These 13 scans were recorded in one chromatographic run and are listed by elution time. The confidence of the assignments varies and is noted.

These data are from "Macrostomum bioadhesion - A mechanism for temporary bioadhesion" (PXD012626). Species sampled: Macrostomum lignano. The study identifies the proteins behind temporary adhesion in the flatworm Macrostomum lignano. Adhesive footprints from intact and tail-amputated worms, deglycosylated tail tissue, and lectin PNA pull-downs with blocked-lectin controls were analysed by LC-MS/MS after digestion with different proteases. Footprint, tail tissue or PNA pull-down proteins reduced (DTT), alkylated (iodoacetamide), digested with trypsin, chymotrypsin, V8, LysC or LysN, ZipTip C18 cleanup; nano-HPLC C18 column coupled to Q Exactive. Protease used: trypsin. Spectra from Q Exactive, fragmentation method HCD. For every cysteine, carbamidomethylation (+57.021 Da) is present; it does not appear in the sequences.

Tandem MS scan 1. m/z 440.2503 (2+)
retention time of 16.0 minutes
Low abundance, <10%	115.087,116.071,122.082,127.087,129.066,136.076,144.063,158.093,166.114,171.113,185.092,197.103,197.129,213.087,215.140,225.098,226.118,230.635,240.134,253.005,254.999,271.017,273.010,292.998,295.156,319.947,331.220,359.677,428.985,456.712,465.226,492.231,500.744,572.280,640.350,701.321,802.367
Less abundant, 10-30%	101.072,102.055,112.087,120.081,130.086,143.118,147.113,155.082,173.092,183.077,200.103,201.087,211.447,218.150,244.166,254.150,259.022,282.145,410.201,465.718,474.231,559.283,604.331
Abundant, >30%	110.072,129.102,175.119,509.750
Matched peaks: no assignments
First choice: not identified

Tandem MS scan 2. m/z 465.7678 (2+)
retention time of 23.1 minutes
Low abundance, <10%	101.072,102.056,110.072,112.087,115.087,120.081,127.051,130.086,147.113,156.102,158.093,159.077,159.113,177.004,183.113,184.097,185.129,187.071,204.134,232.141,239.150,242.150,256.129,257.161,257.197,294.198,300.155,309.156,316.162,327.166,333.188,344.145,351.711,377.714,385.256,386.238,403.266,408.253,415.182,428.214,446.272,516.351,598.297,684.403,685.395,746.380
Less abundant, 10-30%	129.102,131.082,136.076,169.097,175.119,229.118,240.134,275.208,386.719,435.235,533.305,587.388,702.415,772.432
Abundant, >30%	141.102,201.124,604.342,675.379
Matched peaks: y1 +K = 147.113 | y2 +K = 275.208 | y3 +Q = 403.266 | y4 +L = 516.351 | y5 +A = 587.388 | y5^2+ = 294.198 | y6 +D = 702.415 | y6^2+ = 351.711 | y7^2+ +L = 408.253 | b2 +DL = 229.118 | b3 +D = 344.145 | b4 +A = 415.182 | y1-H2O = 129.102 | y1-NH3 = 130.086 | y2-H2O = 257.197 | y3-H2O = 385.256 | y3-NH3 = 386.238 | y6-H2O = 684.403 | y6-NH3 = 685.395 | a2 = 201.124 | int. LDA = 300.155 | int. DALQ = 428.214 | Q immonium = 101.072
First choice: DLDALQKK
Assignment confidence: 0.99
Close rivals: none

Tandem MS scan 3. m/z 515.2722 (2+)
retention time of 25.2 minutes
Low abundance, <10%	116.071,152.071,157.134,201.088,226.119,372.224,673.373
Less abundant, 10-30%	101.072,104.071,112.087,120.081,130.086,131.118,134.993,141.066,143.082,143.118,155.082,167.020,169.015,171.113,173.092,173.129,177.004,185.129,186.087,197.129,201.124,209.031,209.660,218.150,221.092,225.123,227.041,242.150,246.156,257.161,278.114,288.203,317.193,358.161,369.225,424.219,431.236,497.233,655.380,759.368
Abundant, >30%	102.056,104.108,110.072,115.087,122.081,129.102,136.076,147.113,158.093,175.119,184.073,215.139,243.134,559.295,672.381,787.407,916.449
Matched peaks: y1 +R = 175.119 | y2 +A = 246.156 | y3 +A = 317.193 | y4 +N = 431.236 | y5 +Q = 559.295 | y6 +L = 672.381 | y7 +D = 787.407 | y8 +E = 916.449 | b2 +IE = 243.134 | b3 +D = 358.161 | y1-NH3 = 158.093 | b2-H2O = 225.123 | a2 = 215.139 | Q immonium = 101.072 | E immonium = 102.056 | R-NH3 immonium = 112.087
First choice: IEDLQNAAR
Assignment confidence: 0.99
Close rivals: none

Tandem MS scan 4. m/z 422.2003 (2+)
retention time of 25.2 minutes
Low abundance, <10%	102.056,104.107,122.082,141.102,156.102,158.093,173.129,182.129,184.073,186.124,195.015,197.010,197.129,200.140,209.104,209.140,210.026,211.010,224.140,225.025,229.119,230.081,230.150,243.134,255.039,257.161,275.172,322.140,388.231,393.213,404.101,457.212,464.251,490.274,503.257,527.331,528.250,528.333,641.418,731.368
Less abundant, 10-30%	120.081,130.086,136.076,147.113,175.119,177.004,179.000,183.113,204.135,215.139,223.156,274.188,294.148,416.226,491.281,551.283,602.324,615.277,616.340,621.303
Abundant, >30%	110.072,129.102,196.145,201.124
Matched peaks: y1 +K = 147.113 | y2 +M[Oxidation] = 294.148 | y3 +Y = 457.212 | y4 +A = 528.250 | y5 +S = 615.277 | b2 +DL = 229.119 | y1-H2O = 129.102 | y1-NH3 = 130.086 | y2-CH4SO = 230.150 | y3-CH4SO = 393.213 | y4-CH4SO = 464.251 | y5-CH4SO = 551.283 | a2 = 201.124 | int. SAY = 322.140 | Y immonium = 136.076
First choice: DLSAYM[Oxidation]K
Assignment confidence: 0.85
Close rivals: none

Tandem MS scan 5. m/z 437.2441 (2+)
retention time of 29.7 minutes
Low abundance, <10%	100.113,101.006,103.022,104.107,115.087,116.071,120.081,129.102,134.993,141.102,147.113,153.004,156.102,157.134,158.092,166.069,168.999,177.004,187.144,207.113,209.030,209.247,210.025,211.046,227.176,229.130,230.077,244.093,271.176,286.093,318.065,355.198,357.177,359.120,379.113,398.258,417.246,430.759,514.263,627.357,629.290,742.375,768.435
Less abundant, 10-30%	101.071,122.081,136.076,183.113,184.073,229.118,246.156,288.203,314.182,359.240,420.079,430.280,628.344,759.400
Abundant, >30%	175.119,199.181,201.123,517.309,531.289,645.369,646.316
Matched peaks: y1 +R = 175.119 | y2 +A = 246.156 | y3 +I = 359.240 | y4 +A = 430.280 | y5 +S = 517.309 | y6 +Q = 645.369 | b2 +DL = 229.118 | b3 +Q = 357.177 | y1-NH3 = 158.092 | y2-NH3 = 229.130 | y6-H2O = 627.357 | y6-NH3 = 628.344 | y6-H2O^2+ = 314.182 | a2 = 201.123 | Q immonium = 101.071
First choice: DLQSAIAR
Assignment confidence: 0.95
Close rivals: none

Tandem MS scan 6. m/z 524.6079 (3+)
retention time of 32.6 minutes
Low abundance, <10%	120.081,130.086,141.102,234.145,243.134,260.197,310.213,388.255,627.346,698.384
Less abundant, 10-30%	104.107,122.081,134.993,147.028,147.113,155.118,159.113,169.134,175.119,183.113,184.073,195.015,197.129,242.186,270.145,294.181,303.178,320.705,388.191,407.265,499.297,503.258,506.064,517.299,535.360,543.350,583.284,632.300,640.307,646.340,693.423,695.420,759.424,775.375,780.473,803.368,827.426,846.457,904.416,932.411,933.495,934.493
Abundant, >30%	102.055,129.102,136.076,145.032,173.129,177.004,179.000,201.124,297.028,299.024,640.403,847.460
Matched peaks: y1 +R = 175.119 | y2 +Q = 303.178 | y4 +AE = 503.258 | y5 +E = 632.300 | b5 = 627.346 | b6 +A = 698.384 | b7 +E = 827.426 | b2-NH3^2+ = 120.081 | E immonium = 102.055
First choice: VRELEAELEAEQR
Assignment confidence: 0.90
Close rivals: none

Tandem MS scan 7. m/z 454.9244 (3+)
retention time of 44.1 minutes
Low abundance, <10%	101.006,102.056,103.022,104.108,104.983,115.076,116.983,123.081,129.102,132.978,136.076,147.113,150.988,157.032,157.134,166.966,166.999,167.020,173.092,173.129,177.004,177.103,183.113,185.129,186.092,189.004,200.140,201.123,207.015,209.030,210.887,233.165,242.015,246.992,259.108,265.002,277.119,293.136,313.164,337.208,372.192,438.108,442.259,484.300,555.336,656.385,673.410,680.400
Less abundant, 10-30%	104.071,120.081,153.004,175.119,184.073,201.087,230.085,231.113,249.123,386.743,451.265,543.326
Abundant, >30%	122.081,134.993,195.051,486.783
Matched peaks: no assignments
First choice: unknown

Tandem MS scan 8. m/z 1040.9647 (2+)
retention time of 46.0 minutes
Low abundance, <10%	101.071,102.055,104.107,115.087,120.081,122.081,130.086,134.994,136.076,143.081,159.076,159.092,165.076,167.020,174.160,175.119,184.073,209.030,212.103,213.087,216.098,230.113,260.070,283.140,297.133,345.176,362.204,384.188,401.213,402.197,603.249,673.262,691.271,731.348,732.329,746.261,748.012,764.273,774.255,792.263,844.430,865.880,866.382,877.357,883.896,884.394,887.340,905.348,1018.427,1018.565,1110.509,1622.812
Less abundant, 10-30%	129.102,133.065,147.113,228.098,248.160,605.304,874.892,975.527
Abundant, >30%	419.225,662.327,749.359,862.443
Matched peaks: no assignments
First choice: no peptide assigned

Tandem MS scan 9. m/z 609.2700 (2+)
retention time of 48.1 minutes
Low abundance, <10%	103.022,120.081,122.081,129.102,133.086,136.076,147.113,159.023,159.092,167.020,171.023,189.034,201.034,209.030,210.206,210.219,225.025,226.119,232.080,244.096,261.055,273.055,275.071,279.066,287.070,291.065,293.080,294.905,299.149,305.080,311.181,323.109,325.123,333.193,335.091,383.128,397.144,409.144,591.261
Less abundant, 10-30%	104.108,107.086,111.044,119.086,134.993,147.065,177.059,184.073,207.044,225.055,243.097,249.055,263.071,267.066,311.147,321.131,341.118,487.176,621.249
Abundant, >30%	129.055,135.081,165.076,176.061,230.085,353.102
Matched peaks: no assignments
First choice: no reliable match

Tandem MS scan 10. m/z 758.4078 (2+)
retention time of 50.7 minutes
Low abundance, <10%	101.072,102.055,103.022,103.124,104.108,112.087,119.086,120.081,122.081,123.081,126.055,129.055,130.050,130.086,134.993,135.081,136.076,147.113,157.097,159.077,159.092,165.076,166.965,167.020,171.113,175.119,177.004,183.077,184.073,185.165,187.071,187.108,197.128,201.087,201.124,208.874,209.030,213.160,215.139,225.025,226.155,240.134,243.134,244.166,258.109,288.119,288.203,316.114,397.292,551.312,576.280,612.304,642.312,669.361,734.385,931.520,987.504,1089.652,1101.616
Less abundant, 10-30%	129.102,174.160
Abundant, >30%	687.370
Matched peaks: no assignments
First choice: unidentified

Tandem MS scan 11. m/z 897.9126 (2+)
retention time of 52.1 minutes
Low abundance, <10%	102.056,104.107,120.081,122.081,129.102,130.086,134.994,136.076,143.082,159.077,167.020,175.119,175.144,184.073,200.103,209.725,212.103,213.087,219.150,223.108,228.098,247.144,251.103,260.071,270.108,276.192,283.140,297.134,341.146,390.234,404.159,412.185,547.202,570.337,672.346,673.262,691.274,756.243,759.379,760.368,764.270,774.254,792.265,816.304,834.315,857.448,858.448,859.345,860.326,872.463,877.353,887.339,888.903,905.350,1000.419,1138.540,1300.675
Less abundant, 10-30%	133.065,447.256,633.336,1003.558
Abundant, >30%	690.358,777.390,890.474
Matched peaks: no assignments
First choice: none found

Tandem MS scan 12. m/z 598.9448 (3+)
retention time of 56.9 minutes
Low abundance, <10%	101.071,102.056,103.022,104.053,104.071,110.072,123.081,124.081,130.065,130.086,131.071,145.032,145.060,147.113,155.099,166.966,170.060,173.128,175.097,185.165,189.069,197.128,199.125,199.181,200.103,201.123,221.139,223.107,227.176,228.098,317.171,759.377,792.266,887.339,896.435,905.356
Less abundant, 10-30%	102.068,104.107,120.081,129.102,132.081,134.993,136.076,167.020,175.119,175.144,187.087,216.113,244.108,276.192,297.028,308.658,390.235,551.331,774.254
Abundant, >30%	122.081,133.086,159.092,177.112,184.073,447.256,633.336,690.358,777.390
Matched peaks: no assignments
First choice: unassigned

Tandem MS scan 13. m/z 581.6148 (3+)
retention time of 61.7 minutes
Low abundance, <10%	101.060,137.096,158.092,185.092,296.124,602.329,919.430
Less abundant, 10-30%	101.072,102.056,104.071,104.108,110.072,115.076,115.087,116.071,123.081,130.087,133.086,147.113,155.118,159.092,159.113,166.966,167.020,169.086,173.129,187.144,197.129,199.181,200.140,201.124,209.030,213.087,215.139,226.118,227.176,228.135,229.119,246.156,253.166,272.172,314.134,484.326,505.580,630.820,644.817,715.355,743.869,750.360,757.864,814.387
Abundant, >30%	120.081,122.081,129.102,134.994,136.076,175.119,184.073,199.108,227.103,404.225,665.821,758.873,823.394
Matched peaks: no assignments
First choice: no peptide assigned